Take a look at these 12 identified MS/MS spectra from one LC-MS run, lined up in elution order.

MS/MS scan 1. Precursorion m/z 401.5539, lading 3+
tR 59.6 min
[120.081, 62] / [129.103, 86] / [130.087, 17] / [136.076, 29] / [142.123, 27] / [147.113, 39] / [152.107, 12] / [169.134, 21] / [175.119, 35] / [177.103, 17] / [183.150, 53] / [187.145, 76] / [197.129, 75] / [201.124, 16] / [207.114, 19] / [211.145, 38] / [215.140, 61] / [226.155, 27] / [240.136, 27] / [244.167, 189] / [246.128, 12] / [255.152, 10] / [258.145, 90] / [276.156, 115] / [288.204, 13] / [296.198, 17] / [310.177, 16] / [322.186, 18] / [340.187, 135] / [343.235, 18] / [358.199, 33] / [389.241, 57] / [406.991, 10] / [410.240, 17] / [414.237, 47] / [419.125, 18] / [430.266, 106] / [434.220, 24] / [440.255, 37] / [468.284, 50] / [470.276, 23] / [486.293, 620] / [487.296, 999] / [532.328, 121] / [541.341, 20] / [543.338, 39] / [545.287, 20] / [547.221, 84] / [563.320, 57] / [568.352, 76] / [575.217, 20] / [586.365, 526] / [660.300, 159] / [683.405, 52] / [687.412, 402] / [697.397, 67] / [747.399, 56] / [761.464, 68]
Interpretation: IKGDMDISVPK
Assignment confidence: probable
Assignments: y(1)-H2O 129.103 | y(1)-NH3 130.087 | y(1) 147.113 | y(2)-H2O 226.155 | y(2) 244.167 | y(3) 343.235 | b(4) 414.237 | y(4) 430.266 | y(10)^2+ 545.287 | b(6) 660.300

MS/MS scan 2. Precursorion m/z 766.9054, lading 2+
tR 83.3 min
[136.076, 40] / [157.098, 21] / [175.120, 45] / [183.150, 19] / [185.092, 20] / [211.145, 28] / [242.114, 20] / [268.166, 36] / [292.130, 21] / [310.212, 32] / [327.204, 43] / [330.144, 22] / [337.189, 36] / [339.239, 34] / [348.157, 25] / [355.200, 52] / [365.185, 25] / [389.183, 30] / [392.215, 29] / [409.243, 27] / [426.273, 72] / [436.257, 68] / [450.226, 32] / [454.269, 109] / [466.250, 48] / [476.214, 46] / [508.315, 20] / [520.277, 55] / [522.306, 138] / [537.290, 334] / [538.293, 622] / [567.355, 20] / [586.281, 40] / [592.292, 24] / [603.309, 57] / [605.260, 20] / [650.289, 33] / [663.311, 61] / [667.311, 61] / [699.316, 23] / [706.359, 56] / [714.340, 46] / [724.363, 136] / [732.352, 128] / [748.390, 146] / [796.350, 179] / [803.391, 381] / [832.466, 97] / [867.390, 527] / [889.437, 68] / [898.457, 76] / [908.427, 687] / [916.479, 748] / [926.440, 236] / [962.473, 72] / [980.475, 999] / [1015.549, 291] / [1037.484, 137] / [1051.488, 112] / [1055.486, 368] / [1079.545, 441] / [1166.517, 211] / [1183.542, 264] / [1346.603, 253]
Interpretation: VSGPLVLAEQM[+15.9949]SGTK
Assignment confidence: probable
Assignments: SGP internal 242.114 | GPL internal 268.166 | PLV internal 310.212 | SGPL internal 355.200 | y(4) 392.215 | a(5) 426.273 | b(5)-H2O 436.257 | b(5) 454.269 | y(6)-CH4SO 603.309 | y(6)-NH3 650.289 | y(6) 667.311 | y(7)-CH4SO 732.352 | y(7) 796.350 | y(8)-CH4SO 803.391 | y(8) 867.390 | y(9)-CH4SO 916.479 | y(9)-H2O 962.473 | y(9) 980.475 | y(10)-CH4SO 1015.549 | y(10) 1079.545

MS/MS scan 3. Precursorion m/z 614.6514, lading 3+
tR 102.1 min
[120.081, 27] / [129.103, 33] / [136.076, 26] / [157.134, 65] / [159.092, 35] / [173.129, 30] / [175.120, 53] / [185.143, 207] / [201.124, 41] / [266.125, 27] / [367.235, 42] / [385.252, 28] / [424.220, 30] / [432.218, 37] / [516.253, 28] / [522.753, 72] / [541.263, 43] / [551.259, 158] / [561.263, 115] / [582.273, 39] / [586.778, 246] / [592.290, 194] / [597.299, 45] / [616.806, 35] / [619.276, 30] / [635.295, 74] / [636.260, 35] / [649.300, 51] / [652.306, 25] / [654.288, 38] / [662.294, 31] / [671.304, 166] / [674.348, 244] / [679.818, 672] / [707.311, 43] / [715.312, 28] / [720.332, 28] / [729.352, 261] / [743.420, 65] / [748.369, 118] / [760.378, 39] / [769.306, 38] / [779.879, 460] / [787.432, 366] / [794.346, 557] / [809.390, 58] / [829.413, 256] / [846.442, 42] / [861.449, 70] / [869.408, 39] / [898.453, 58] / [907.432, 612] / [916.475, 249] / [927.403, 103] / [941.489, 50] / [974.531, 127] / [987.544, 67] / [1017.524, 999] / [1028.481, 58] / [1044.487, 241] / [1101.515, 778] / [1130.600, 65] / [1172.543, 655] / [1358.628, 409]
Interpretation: ALVTVWAGHLSDEC[+57.0215]KR
Assignment confidence: secure
Assignments: a(2) 157.134 | Imm-W 159.092 | VT-CO internal 173.129 | y(1) 175.120 | VT internal 201.124 | AGH internal 266.125 | b(4)-H2O 367.235 | b(4) 385.252 | y(8)^2+ 522.753 | y(9)^2+ 551.259 | y(10)^2+ 586.778 | y(4) 592.290 | y(11)-NH3^2+ 671.304 | y(11)^2+ 679.818 | y(5) 707.311 | y(12)^2+ 729.352 | y(13)^2+ 779.879 | y(6) 794.346 | y(14)^2+ 829.413 | y(7) 907.432 | y(8) 1044.487 | y(9) 1101.515 | y(10) 1172.543 | y(11) 1358.628

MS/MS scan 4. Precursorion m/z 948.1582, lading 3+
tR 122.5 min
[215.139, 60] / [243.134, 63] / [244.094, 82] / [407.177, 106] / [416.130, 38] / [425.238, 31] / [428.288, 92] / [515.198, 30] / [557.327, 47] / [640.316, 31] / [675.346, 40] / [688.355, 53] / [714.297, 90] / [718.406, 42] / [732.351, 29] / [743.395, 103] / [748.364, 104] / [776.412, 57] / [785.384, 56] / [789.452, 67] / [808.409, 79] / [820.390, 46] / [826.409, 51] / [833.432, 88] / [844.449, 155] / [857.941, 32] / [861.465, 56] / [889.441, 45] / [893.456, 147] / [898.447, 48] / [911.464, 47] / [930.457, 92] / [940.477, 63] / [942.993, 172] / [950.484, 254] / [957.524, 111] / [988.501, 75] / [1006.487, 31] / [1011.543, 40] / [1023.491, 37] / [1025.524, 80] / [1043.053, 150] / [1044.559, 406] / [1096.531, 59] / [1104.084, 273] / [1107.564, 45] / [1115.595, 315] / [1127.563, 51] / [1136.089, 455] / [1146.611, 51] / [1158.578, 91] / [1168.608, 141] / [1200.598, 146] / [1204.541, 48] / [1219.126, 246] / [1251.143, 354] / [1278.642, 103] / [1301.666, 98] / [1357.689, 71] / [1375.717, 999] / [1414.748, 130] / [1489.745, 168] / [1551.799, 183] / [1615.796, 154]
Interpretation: ELVTEGESIVAVHGM[+15.9949]KEEVAGSSNLLK
Assignment confidence: secure
Assignments: a(2) 215.139 | b(2) 243.134 | b(4)-H2O 425.238 | y(5)-NH3 557.327 | y(7) 718.406 | y(15)-CH4SO^2+ 776.412 | y(8) 789.452 | y(15)^2+ 808.409 | y(16)^2+ 857.941 | y(17)-CH4SO^2+ 861.465 | y(17)^2+ 893.456 | b(9)-H2O 940.477 | y(18)^2+ 942.993 | y(20)^2+ 1043.053 | y(22)-CH4SO^2+ 1104.084 | y(21)^2+ 1107.564 | y(22)-NH3^2+ 1127.563 | y(22)^2+ 1136.089 | y(11) 1146.611 | y(23)-CH4SO^2+ 1168.608 | y(23)^2+ 1200.598 | y(24)-CH4SO^2+ 1219.126 | y(24)^2+ 1251.143 | y(14)-CH4SO 1414.748 | y(15) 1615.796

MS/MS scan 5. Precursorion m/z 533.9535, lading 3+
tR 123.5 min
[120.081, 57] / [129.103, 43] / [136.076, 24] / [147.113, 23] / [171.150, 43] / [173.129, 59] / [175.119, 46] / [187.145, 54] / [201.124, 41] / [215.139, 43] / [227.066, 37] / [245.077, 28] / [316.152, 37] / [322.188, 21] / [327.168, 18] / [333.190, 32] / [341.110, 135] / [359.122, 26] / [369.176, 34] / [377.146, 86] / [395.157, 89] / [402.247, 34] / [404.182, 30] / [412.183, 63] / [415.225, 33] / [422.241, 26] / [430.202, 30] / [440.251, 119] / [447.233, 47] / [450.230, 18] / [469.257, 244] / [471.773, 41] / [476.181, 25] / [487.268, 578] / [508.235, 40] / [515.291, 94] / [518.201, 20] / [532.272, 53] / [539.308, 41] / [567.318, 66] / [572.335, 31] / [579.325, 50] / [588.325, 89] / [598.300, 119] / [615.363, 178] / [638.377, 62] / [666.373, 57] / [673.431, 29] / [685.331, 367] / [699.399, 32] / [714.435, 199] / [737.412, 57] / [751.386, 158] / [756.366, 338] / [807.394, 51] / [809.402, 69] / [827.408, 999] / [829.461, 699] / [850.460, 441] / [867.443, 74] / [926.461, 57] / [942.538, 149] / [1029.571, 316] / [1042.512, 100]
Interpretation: EDNVLSIDVKPGWK
Assignment confidence: secure
Assignments: y(1)-H2O 129.103 | y(1) 147.113 | b(2)-H2O 227.066 | b(2) 245.077 | SID internal 316.152 | y(2) 333.190 | b(3)-H2O 341.110 | b(3) 359.122 | y(7)^2+ 415.225 | DVKP internal 440.251 | y(4)-H2O 469.257 | y(8)^2+ 471.773 | y(4) 487.268 | y(9)^2+ 515.291 | y(5) 615.363 | y(6) 714.435 | y(7) 829.461 | y(8) 942.538 | y(9) 1029.571

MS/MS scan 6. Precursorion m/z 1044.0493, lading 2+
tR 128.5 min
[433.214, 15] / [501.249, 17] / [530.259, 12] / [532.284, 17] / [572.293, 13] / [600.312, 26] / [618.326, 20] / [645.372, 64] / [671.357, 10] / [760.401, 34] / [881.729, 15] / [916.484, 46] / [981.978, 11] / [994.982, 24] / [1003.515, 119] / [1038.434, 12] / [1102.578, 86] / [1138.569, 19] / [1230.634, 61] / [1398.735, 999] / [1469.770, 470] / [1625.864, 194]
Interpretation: AFATAGVAPAQVSGVDIVGGGSR
Assignment confidence: secure
Assignments: y(5) 433.214 | b(6)-H2O 501.249 | y(6) 532.284 | b(7)-H2O 600.312 | b(7) 618.326 | y(7) 645.372 | b(8)-H2O 671.357 | y(8) 760.401 | y(10) 916.484 | y(11) 1003.515 | y(12) 1102.578 | y(13) 1230.634 | y(15) 1398.735 | y(16) 1469.770 | y(18) 1625.864

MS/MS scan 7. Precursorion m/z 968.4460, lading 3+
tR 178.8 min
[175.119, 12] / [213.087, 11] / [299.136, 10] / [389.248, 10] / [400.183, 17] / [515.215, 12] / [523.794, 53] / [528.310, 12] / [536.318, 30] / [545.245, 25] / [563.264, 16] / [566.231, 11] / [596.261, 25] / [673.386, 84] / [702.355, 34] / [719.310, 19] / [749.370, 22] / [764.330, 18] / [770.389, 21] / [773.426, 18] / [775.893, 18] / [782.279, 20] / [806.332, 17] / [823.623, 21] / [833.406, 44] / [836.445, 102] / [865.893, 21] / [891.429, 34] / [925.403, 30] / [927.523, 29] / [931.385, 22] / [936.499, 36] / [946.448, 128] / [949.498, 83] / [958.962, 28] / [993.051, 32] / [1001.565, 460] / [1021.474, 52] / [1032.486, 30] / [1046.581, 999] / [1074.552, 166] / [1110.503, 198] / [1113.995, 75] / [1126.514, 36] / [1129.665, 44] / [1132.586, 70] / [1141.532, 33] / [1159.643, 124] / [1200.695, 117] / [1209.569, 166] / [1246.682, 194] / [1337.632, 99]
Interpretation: STQTDGSGQC[+57.0215]TDSSSSASLPLYHFITR
Assignment confidence: probable
Assignments: y(1) 175.119 | b(3)-H2O 299.136 | y(3) 389.248 | b(4)-H2O 400.183 | b(5)-H2O 515.215 | y(8)^2+ 523.794 | y(4) 536.318 | y(5) 673.386 | y(6) 836.445 | y(18)^2+ 1021.474 | y(8) 1046.581 | y(9) 1159.643 | y(10) 1246.682

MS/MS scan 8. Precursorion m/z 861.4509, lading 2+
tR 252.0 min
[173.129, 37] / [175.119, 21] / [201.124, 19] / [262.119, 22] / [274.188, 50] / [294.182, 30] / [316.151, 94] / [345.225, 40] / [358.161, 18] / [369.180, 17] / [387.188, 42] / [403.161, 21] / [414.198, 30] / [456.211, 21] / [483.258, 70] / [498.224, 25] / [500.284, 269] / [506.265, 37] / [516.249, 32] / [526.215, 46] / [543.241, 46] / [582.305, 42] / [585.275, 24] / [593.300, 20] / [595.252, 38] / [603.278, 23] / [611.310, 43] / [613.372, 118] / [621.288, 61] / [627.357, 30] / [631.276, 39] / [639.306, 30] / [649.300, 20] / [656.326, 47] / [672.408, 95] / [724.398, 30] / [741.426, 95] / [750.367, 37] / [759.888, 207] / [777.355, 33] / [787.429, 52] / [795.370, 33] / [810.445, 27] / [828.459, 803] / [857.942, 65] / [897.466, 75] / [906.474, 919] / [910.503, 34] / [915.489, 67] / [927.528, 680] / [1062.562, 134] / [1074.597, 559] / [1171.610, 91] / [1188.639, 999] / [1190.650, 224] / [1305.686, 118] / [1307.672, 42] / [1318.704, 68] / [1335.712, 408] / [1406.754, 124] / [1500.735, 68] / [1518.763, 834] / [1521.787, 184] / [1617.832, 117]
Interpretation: SIDAFNFVSQLPEVR
Assignment confidence: secure
Assignments: a(2) 173.129 | y(1) 175.119 | b(2) 201.124 | FN internal 262.119 | y(2) 274.188 | b(3) 316.151 | b(4)-H2O 369.180 | b(4) 387.188 | y(4)-NH3 483.258 | y(4) 500.284 | b(5)-H2O 516.249 | y(5) 613.372 | b(6)-NH3 631.276 | y(6)-NH3 724.398 | y(6) 741.426 | b(7)-H2O 777.355 | b(7) 795.370 | y(7)-H2O 810.445 | y(7) 828.459 | y(8)-NH3 910.503 | y(8) 927.528 | y(9) 1074.597 | y(10)-NH3 1171.610 | y(10) 1188.639 | y(11) 1335.712 | y(12) 1406.754 | y(14)-NH3 1617.832
Likely co-fragmented peptide: IEDANLIPPVPDDKFQDLVDAVR, 3+, precursor 860.45. Ions: y(3) 345.225 | b(3) 358.161 | b(5) 543.241 | b(6) 656.326 | y(6) 672.408 | y(7) 787.429 | y(8) 915.489 | y(9) 1062.562 | y(10) 1190.650 | y(11) 1305.686

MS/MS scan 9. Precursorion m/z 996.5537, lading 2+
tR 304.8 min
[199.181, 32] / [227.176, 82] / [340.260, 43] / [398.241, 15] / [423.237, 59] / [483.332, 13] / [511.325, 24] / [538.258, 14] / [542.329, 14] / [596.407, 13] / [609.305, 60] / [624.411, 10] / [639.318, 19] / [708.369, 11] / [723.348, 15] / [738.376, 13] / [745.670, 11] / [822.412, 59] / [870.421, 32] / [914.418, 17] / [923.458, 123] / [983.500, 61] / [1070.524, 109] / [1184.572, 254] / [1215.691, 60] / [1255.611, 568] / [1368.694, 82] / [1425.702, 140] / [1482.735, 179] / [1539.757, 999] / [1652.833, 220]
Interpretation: ILLIGGGIANFTNVADTFR
Assignment confidence: secure
Assignments: a(2) 199.181 | b(2) 227.176 | b(3) 340.260 | y(3) 423.237 | y(4) 538.258 | y(5) 609.305 | b(7) 624.411 | y(6) 708.369 | y(7) 822.412 | y(8) 923.458 | y(9) 1070.524 | y(10) 1184.572 | y(11) 1255.611 | y(12) 1368.694 | y(13) 1425.702 | y(14) 1482.735 | y(15) 1539.757 | y(16) 1652.833

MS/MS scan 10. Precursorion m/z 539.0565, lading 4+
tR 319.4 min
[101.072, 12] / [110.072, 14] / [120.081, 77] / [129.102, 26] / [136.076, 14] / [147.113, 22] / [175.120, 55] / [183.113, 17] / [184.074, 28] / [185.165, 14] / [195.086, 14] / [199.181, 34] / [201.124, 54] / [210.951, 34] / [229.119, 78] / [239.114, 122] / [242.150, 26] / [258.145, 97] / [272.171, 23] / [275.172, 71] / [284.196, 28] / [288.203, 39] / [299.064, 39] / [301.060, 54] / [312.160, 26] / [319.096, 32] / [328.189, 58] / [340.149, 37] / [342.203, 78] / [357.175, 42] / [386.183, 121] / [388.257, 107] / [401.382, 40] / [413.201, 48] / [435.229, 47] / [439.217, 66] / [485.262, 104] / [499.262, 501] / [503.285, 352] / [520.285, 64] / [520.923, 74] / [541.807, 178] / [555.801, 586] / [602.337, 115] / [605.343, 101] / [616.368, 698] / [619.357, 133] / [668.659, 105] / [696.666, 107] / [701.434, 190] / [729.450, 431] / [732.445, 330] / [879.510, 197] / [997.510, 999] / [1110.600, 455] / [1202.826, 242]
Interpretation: THFKPSLDALVSQLLDIQK
Assignment confidence: secure
Assignments: Imm-Q 101.072 | Imm-H 110.072 | Imm-F 120.081 | y(1)-H2O 129.102 | y(1) 147.113 | SL-H2O internal 183.113 | SL internal 201.124 | LD internal 229.119 | b(2) 239.114 | QL internal 242.150 | y(2)-NH3 258.145 | y(2) 275.172 | ALV internal 284.196 | LLD internal 342.203 | DIQ internal 357.175 | b(3) 386.183 | y(3) 388.257 | PSLD internal 413.201 | b(9)^2+ 499.262 | y(4) 503.285 | b(10)^2+ 555.801 | b(11)^2+ 605.343 | y(5) 616.368 | y(6) 729.450 | b(9) 997.510 | b(10) 1110.600

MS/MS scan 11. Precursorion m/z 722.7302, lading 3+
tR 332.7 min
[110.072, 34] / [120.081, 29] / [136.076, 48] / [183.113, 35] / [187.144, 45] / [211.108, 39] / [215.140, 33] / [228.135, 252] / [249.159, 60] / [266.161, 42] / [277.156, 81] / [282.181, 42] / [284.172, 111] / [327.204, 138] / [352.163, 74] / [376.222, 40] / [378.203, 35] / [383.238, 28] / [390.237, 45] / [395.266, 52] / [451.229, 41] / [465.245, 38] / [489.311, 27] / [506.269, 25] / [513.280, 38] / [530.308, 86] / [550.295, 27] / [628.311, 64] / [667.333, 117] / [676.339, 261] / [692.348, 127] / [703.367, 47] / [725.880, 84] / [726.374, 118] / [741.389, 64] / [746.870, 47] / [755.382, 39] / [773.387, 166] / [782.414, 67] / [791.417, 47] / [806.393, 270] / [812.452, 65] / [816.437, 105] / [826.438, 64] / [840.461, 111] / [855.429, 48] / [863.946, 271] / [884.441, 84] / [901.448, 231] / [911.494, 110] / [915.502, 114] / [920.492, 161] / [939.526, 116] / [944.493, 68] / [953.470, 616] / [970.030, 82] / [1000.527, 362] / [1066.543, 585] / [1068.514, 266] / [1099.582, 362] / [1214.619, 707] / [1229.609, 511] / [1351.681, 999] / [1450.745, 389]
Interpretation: LNVLYLVHDVVQNEFVHK
Assignment confidence: secure
Assignments: Imm-H 110.072 | Imm-F 120.081 | Imm-Y 136.076 | b(2)-NH3 211.108 | b(2) 228.135 | LY-CO internal 249.159 | y(2)-H2O 266.161 | LY internal 277.156 | y(2) 284.172 | b(3) 327.204 | VHD internal 352.163 | VLY internal 376.222 | y(3) 383.238 | LYL internal 390.237 | y(7)^2+ 451.229 | LVHD internal 465.245 | y(4)-NH3 513.280 | y(4) 530.308 | y(9)^2+ 550.295 | y(11)-H2O^2+ 667.333 | y(11)^2+ 676.339 | y(12)^2+ 725.880 | y(6)-H2O 755.382 | y(6) 773.387 | y(13)^2+ 782.414 | y(14)-NH3^2+ 855.429 | y(14)^2+ 863.946 | y(7)-NH3 884.441 | y(7) 901.448 | y(15)-H2O^2+ 911.494 | y(15)^2+ 920.492 | y(16)^2+ 970.030 | y(8) 1000.527 | y(9) 1099.582 | y(10) 1214.619 | y(11) 1351.681 | y(12) 1450.745

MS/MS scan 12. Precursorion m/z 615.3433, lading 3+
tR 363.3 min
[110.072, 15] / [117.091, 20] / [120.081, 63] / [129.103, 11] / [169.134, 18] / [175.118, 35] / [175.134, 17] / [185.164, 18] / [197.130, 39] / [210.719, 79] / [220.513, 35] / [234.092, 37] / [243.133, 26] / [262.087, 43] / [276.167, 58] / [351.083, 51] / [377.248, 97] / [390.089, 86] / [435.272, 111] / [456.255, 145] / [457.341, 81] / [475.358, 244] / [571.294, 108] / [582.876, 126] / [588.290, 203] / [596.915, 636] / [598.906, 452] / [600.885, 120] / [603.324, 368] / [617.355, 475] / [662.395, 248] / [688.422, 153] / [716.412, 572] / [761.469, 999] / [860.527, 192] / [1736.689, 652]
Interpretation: C[+57.0215]TPVLLGNEVVNLLFR
Assignment confidence: probable
Assignments: Imm-F 120.081 | y(1) 175.118 | a(2) 234.092 | b(2) 262.087 | y(3) 435.272 | b(5) 571.294 | y(5) 662.395 | y(6) 761.469 | y(7) 860.527

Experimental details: Species in the dataset: Homo sapiens and Toxoplasma gondii RH. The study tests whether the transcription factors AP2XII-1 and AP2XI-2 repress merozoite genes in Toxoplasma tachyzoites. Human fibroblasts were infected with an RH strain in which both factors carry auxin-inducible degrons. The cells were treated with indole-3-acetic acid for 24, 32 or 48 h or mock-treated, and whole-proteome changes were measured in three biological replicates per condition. Sample conditions: strain: RH AP2XII-1 mAID / AP2XI-2 mAID; material: infected human foreskin fibroblast cells; genotype: AP2XII-1 and AP2XI-2 conditional double knockdown (auxin-inducible degron); treatment: indole-3-acetic acid (AP2 depletion); time: 48 h; medium: DMEM with 10% fetal bovine serum. Enzyme used for proteolysis: trypsin. The spectra were recorded on Q Exactive HF.